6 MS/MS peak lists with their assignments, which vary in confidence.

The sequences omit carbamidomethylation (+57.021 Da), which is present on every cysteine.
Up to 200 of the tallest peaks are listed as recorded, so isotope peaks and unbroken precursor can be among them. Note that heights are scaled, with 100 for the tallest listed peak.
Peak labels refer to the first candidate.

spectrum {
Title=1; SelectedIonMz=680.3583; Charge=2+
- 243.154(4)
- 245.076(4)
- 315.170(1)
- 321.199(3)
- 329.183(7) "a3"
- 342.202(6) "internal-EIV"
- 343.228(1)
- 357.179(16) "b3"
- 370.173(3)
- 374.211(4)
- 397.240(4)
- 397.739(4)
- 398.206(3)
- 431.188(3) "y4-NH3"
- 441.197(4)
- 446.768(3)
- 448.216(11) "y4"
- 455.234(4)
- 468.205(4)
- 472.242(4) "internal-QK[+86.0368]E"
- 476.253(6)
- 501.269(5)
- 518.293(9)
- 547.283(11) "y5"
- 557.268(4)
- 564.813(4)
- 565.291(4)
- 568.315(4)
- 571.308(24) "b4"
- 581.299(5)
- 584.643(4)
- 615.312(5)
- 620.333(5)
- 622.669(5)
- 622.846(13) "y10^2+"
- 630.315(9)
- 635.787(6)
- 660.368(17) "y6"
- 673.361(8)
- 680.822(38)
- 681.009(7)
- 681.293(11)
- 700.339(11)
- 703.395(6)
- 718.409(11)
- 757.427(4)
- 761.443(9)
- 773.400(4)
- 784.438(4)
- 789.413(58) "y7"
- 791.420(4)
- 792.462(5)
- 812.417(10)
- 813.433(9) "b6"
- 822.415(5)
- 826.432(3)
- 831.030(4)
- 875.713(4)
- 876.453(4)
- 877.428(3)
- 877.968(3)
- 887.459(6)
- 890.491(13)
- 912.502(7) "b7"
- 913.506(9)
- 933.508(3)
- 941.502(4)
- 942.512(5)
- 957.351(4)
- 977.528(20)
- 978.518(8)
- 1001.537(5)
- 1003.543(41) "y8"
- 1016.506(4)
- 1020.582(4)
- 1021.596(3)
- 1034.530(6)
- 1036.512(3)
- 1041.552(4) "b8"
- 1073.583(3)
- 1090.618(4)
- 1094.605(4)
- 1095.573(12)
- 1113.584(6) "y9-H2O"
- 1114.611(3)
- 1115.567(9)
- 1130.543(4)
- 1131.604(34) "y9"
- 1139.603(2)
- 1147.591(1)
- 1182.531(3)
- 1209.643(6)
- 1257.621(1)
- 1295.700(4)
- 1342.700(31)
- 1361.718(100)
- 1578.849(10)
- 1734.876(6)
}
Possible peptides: {"DLQK[+86.0368]EIVESGR": "strong"}
Calculated monoisotopic mass: 1358.7042 Da; Precursor mass error: -1.6 ppm; Share of listed intensity explained: 32%; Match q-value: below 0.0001; Source protein: Huntingtin-interacting protein 1 (Hip1, Q8VD75); Precursor neutral mass: 1358.702 Da

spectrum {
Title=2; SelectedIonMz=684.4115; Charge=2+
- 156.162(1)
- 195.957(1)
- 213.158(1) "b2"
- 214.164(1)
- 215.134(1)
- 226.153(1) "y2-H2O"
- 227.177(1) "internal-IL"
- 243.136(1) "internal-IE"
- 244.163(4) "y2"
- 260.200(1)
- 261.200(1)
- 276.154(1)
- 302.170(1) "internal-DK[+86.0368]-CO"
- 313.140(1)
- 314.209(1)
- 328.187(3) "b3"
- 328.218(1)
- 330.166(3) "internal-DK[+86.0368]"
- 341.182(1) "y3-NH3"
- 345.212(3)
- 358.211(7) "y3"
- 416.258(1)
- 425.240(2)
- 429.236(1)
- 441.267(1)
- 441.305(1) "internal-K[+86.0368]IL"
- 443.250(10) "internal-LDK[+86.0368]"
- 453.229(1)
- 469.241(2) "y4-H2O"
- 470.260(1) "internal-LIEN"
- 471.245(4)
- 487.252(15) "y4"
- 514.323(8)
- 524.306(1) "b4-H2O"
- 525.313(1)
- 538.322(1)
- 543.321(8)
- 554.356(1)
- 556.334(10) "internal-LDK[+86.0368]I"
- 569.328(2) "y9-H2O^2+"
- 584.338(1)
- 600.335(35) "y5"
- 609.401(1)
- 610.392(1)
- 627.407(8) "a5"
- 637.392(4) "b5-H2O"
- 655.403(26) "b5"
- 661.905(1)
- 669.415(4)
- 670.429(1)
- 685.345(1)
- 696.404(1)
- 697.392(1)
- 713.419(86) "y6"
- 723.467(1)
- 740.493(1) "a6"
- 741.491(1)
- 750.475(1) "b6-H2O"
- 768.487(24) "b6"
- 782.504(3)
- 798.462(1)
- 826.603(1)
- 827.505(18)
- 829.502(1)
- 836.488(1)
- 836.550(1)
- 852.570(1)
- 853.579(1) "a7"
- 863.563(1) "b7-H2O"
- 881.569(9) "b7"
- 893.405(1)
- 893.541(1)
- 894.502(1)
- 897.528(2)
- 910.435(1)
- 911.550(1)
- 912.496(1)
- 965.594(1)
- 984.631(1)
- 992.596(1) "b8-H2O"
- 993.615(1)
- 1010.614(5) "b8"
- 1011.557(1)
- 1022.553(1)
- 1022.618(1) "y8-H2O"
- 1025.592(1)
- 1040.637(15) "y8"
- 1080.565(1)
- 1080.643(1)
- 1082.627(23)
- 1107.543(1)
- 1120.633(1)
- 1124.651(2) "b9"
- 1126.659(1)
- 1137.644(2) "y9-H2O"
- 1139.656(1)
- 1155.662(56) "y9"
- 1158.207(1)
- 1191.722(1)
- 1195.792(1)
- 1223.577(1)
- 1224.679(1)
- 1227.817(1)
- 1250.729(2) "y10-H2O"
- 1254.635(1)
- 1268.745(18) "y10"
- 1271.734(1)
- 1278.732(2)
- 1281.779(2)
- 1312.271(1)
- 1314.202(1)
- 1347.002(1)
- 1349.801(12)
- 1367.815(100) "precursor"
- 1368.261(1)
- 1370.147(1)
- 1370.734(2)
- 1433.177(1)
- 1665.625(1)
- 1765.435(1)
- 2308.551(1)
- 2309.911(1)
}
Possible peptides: {"VLDK[+86.0368]ILIENPK": "strong"}
Calculated monoisotopic mass: 1366.8072 Da; Precursor mass error: +0.9 ppm; Share of listed intensity explained: 78%; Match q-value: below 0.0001; Source protein: N-acetyltaurine hydrolase (Pter, Q60866); Precursor neutral mass: 1366.808 Da

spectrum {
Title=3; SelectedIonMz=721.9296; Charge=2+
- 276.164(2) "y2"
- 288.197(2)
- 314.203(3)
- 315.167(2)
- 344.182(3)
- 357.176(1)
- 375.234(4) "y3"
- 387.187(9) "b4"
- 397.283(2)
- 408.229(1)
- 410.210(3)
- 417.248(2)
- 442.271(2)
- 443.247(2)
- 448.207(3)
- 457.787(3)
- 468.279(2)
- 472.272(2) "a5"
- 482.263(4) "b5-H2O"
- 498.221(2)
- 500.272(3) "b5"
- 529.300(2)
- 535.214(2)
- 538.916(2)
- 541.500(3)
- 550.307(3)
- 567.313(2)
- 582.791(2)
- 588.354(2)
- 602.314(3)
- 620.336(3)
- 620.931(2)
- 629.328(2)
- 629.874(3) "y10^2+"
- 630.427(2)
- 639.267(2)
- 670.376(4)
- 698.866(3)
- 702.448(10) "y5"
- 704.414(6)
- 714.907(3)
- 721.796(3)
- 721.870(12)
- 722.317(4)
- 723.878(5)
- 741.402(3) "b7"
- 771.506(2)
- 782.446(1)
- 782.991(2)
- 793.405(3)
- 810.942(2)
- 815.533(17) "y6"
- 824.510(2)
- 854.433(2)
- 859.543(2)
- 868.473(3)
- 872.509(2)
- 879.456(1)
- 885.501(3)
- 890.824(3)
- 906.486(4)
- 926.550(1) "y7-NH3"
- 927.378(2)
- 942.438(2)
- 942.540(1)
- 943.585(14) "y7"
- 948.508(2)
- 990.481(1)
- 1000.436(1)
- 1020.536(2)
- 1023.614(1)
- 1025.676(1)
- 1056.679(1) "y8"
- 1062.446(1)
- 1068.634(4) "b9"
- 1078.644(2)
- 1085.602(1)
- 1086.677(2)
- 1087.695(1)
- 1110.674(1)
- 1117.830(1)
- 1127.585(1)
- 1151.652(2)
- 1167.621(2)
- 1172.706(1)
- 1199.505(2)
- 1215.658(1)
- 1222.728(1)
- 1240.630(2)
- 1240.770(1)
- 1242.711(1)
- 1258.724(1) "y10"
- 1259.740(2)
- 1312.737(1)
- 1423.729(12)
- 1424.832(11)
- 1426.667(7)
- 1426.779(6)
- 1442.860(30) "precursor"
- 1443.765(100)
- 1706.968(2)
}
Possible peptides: {"ALSDLQLIK[+86.0368]VTR": "strong"}
Calculated monoisotopic mass: 1441.8504 Da; Precursor mass error: -4.0 ppm; Share of listed intensity explained: 26%; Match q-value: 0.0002; Source protein: Metal transporter CNNM3 (Cnnm3, Q32NY4); Precursor neutral mass: 1441.845 Da

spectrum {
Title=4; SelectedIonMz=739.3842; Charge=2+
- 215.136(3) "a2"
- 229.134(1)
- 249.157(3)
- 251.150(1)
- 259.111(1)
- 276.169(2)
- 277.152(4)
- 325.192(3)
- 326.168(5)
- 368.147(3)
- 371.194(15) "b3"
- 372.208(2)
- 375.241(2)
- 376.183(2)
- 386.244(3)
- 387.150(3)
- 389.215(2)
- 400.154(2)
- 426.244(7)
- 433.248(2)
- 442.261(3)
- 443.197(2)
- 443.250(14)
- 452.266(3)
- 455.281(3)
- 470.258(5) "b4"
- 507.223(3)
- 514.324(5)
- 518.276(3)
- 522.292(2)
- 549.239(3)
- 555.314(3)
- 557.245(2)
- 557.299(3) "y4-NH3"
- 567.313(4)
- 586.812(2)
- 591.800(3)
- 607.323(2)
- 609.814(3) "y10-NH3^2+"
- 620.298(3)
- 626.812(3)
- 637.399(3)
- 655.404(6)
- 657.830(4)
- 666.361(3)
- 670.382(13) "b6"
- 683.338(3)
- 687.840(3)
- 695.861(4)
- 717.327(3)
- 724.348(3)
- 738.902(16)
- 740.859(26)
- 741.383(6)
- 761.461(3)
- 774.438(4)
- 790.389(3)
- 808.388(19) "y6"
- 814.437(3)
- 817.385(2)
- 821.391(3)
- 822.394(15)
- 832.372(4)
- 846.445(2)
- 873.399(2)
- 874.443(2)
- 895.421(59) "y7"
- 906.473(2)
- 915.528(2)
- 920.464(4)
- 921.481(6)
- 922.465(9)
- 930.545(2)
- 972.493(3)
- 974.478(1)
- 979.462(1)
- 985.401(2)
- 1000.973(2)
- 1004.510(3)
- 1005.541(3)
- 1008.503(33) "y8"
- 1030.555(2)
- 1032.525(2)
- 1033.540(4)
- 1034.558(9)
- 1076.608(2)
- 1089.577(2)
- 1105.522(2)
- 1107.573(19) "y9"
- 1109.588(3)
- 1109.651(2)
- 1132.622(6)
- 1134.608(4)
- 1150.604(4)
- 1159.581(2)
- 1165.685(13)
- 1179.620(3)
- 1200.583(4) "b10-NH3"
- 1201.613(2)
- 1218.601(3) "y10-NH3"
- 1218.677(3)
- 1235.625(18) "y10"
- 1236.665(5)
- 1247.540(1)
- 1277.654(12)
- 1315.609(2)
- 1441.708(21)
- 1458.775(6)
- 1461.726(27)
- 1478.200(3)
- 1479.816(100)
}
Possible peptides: {"LEQVLSSM[+15.9949]K[+56.0262]ENK": "very weak", "LEQVLSSM[+15.9949]KENK[+56.0262]": "very weak"}
Precursor neutral mass: 1476.754 Da

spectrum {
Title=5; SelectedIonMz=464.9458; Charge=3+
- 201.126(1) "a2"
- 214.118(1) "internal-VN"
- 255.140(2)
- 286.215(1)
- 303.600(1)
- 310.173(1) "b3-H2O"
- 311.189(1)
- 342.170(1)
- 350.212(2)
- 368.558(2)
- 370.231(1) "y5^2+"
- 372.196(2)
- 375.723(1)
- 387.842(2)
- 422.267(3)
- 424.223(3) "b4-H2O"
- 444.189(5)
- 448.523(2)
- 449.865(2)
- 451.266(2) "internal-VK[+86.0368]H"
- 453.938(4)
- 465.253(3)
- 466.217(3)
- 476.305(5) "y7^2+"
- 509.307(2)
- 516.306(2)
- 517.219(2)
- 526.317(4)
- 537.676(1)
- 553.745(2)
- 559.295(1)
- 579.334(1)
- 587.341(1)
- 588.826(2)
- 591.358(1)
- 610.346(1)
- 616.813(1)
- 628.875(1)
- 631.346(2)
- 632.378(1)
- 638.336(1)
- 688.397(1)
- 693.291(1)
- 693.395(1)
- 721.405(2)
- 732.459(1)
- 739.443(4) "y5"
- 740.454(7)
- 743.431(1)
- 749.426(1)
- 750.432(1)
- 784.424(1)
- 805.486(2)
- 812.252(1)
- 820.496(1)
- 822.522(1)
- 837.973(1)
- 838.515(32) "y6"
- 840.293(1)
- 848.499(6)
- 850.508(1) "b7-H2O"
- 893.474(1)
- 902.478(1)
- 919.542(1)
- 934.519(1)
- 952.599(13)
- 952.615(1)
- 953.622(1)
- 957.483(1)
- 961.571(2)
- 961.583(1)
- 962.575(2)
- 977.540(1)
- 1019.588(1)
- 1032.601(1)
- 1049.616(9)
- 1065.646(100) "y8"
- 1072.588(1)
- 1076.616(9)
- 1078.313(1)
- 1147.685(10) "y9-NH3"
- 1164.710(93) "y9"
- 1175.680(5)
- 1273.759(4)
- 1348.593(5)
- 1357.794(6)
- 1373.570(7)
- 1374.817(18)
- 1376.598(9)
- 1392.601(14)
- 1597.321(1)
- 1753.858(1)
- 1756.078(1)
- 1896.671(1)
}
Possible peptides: {"EVVNIVK[+86.0368]HLQK": "moderate", "EVVNIVKHLQK[+86.0368]": "very weak"}
Source protein: von Willebrand factor A domain-containing protein 8 (Vwa8, Q8CC88); Precursor neutral mass: 1391.816 Da

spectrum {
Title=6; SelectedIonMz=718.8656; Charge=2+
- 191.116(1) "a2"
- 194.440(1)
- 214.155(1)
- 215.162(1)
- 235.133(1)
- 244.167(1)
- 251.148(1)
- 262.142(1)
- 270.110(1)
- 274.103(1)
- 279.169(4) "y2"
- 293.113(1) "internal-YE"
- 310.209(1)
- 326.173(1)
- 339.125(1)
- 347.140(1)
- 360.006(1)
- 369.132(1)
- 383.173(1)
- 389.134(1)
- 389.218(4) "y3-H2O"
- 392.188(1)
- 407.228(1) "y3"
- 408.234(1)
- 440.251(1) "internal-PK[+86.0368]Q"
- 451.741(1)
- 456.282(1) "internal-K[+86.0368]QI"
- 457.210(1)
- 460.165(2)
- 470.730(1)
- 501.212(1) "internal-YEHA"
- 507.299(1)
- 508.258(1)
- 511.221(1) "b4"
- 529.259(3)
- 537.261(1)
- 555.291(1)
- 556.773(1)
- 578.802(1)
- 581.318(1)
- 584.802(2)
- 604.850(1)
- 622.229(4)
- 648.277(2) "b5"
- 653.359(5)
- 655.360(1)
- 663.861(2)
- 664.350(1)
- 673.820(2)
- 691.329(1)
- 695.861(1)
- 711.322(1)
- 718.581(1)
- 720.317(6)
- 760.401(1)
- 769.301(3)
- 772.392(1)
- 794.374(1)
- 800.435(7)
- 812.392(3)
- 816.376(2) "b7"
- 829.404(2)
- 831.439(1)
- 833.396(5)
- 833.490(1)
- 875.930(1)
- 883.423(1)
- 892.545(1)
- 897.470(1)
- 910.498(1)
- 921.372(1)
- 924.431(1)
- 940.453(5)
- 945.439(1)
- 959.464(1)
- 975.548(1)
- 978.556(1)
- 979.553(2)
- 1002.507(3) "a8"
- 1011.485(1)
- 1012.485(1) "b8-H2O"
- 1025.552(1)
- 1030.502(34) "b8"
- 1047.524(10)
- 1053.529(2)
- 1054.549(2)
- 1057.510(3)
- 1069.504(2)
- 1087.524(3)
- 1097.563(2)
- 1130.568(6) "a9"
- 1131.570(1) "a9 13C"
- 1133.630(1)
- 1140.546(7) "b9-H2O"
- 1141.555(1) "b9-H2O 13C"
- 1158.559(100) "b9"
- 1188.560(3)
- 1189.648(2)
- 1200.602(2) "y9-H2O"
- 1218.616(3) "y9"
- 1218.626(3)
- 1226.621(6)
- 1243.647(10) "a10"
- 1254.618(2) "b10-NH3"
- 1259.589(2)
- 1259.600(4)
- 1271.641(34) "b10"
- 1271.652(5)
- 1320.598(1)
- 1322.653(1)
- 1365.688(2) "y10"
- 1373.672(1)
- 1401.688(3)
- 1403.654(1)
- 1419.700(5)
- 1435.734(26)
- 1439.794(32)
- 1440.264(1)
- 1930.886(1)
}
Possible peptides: {"AFYEHAPK[+86.0368]QIF": "strong"}
Calculated monoisotopic mass: 1435.7136 Da; Precursor mass error: +2.1 ppm; Share of listed intensity explained: 50%; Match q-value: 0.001; Source protein: Complement C3 (C3, P01027); Precursor neutral mass: 1435.717 Da

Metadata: The sample comes from Mus musculus. The proteins had been digested by trypsin. Instrument | timsTOF Pro. Processing: isotope clusters collapsed and converted to charge 1; other peaks left as measured.